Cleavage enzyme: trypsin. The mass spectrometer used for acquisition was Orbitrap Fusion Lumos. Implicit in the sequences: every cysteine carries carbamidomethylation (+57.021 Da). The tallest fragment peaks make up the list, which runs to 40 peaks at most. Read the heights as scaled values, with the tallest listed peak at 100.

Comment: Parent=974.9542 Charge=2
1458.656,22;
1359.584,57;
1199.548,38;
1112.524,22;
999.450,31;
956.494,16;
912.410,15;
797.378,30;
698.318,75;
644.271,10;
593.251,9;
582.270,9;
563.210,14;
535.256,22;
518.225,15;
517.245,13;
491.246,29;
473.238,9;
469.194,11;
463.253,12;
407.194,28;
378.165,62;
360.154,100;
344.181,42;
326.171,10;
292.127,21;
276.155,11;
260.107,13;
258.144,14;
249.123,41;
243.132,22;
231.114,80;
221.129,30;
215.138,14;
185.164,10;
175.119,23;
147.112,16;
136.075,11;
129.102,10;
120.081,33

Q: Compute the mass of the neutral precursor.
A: The m/z less the proton mass (1.00728), all multiplied by 2, is 1947.894 Da.

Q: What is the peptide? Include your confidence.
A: FTELVCSLSDVYQMEK
Match probability: 0.99

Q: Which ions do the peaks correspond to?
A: b(3)-H2O 360.154, b(2)-H2O 231.114, y(5) 698.318, b(3) 378.165, y(11) 1359.584, int. TEL 344.181, b(2) 249.123, y(10) 1199.548, imm. F 120.081, y(8) 999.450, y(6) 797.378, a(2) 221.129, b(4) 491.246, y(3) 407.194, int. EL 243.132, y(9) 1112.524, y(4) 535.256, y(12) 1458.656, int. YQ 292.127, y(1) 147.112, y(4)-NH3 518.225, y(7) 912.410, int. EL-CO 215.138, y(2)-H2O 258.144, int. VC 260.107, y(4)-H2O 517.245, a(4) 463.253, y(2) 276.155, imm. Y 136.075, int. TEL-H2O 326.171, y(1)-H2O 129.102, b(4)-H2O 473.238

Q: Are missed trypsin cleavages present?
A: None were missed.

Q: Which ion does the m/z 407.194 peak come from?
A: Ion: y(3). m/z: 407.194. Corresponds to the last 3 residues (MEK), charge 1+.

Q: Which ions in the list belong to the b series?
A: b2, b3 and b4.